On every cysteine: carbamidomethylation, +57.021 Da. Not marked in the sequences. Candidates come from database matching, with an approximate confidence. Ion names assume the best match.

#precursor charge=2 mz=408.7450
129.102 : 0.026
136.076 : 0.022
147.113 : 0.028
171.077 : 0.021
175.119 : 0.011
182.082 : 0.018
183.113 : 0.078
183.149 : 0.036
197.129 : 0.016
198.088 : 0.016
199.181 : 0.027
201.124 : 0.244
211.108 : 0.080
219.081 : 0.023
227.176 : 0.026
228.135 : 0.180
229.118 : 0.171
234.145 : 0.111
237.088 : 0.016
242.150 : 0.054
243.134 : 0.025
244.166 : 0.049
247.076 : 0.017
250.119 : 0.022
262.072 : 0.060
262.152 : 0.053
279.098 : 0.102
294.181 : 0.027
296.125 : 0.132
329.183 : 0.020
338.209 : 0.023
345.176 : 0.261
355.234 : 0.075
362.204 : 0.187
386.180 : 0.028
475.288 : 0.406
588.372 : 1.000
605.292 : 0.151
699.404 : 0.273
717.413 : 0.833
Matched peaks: 147.113 y1, 234.145 y2, 362.204 y3, 475.288 y4, 588.372 y5, 717.413 y6, 229.118 b2, 129.102 y1-H2O, 345.176 y3-NH3, 699.404 y6-H2O, 211.108 b2-H2O, 201.124 a2, 199.181 internal IL-CO, 227.176 internal IL, 242.150 internal LQ, 243.134 internal EI, 329.183 internal LQS, 355.234 internal ILQ
Candidate: VEILQSK (very high)
Monoisotopic mass: 815.4753 Da | Precursor error: +0.2 ppm | Share of listed intensity explained: 78% | Cleavages seen: 6 of 6 | Taxon: Homo sapiens | Precursor neutral mass: 815.475 Da | Peptide ends: one end was not made by the enzyme | Stretches of unproven order: none

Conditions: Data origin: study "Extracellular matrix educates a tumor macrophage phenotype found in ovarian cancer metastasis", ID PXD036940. Sample organism: Homo sapiens. Sample details: clinical group: ovarian cancer metastasis; extract: ECM enrichment, urea solubilization, trypsin digest. Digestion of the proteins employed trypsin. Recorded on Q Exactive.